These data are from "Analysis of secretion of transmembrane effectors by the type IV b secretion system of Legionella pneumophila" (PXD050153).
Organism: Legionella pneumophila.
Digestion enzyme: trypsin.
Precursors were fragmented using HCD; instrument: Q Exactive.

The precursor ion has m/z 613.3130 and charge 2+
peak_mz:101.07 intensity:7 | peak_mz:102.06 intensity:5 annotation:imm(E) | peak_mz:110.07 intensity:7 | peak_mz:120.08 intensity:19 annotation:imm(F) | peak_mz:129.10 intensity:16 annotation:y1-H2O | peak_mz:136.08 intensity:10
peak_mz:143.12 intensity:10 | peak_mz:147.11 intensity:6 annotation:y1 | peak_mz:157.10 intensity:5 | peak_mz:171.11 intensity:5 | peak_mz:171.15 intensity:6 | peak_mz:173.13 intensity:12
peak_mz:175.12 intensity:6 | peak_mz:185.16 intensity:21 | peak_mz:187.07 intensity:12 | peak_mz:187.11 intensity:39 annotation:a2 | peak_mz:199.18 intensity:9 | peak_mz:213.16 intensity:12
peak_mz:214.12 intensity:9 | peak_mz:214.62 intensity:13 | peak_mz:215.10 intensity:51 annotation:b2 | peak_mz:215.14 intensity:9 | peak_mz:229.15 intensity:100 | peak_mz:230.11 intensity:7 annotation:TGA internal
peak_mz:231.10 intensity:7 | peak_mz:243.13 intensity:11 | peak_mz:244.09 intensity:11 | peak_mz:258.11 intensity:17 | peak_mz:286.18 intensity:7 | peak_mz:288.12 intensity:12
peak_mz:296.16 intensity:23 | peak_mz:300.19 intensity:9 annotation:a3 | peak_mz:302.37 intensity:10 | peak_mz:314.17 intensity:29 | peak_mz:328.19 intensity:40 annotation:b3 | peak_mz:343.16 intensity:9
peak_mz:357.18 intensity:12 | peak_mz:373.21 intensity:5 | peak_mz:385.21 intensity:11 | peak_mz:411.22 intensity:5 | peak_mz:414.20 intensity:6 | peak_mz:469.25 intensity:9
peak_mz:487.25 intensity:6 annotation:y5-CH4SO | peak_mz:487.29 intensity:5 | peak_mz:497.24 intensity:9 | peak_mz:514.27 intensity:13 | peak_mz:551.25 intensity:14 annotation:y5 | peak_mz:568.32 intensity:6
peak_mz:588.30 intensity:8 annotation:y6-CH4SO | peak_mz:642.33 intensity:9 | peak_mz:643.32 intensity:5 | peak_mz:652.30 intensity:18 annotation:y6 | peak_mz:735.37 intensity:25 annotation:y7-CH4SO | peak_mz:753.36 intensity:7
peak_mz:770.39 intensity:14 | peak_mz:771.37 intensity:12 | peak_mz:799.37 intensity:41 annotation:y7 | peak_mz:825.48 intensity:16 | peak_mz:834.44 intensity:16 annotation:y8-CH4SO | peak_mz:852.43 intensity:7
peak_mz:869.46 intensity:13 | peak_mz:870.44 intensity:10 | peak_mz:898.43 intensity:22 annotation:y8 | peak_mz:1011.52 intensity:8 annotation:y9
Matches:
1) DVIVFTGAM[+15.9949]EK (confidence 99%)
Mods: oxidation on M9
Theoretical neutral mass: 1224.6060 Da
Precursor error: +4.4 ppm
Share of listed intensity explained: 38%
Observed mass: 1224.611 Da